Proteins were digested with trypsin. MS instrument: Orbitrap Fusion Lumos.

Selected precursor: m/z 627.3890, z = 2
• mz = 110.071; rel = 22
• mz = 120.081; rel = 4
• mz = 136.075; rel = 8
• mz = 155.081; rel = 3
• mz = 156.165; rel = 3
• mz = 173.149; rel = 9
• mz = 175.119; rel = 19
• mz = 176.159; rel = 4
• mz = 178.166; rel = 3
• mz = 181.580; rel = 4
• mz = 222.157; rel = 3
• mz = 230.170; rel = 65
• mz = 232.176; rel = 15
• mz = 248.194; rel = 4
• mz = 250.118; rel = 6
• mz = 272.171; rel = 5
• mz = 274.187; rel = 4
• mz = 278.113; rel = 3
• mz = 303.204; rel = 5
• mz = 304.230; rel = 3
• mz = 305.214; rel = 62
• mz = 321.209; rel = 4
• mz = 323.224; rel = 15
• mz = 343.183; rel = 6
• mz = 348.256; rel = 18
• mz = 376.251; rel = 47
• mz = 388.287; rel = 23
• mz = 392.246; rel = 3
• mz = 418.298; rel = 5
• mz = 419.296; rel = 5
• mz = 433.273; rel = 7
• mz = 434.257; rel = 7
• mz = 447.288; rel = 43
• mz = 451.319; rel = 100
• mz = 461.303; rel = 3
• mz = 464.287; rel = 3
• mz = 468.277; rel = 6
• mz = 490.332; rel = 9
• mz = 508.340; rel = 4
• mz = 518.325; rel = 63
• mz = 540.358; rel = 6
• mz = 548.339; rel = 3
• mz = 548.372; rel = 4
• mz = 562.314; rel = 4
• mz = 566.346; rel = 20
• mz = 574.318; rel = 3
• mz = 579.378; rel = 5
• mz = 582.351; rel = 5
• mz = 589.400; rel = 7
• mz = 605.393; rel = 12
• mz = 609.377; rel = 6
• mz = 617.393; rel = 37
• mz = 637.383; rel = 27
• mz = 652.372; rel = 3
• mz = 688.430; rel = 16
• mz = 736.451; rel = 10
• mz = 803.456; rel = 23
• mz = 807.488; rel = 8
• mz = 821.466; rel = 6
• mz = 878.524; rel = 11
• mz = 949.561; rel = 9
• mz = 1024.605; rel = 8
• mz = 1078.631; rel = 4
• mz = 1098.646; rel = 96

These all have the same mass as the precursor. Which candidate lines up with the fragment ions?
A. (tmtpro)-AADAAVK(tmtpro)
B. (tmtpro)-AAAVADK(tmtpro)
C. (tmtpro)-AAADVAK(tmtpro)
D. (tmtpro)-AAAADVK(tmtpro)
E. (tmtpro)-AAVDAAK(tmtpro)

(tmtpro)-AAAVADK(tmtpro), choice B. The b and y ion matches total 7 for A, 12 for B, 8 for C, 8 for D and 6 for E.

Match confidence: firm
Fragment matches: {"cleaved tag": 305.214, "a1+": 348.256, "b1+": 376.251, "a2+": 419.296, "b2+": 447.288, "y1+": 451.319, "a3+": 490.332, "b3+": 518.325, "y2-H2O+": 548.339, "y2+": 566.346, "a4+": 589.400, "b4+": 617.393, "y3+": 637.383, "b5+": 688.430, "y4+": 736.451, "b6+": 803.456, "y5+": 807.488, "y6+": 878.524}